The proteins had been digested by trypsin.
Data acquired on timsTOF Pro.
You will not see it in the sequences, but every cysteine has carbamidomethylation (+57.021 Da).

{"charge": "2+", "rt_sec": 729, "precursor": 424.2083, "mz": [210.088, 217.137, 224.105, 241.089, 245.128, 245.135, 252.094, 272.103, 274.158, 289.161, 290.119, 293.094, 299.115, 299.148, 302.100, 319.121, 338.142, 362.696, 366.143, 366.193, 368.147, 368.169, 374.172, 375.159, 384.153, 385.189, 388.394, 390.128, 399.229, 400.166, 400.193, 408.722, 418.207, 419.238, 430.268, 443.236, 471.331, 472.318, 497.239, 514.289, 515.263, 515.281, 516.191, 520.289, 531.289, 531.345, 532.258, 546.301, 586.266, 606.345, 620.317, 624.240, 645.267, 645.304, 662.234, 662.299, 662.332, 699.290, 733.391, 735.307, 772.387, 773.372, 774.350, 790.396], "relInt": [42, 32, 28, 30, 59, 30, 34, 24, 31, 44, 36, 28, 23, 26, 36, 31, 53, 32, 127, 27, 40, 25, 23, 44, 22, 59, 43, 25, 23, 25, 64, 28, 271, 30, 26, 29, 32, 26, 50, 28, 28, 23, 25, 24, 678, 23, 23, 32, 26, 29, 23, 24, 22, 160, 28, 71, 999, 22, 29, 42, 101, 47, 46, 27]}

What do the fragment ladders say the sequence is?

Neutral mass 846.402 Da (precursor m/z 424.2083, 2+).

y ladder (C-terminus first), start = water + proton (19.018):
y2 289.161: +270.143 = a gap (could be N + R, in either order)
y3 418.207: +129.046 = E
y4 531.289: +113.082 = L/I
y5 662.332: +131.043 = M
y6 790.396: +128.064 = Q
Beyond the last y ion, up to the whole peptide (MH+): 57.01 = G

Putting the steps together: GQMLE[270.143 Da]. This is not a full sequence. Mass does not tell L from I, so L stands for either.

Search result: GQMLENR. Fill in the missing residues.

270.143: NR, 270.144 by calculation
Its calculated mass is 846.402 Da, and the precursor gives 846.402.

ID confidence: 99%
Interpreted peaks: y2 289.161, y3 418.207, y4 531.289, y5 662.332, y6 790.396, y3-H2O 400.193, y5-NH3 645.304, y6-H2O 772.387, y6-NH3 773.372, b3-H2O 299.115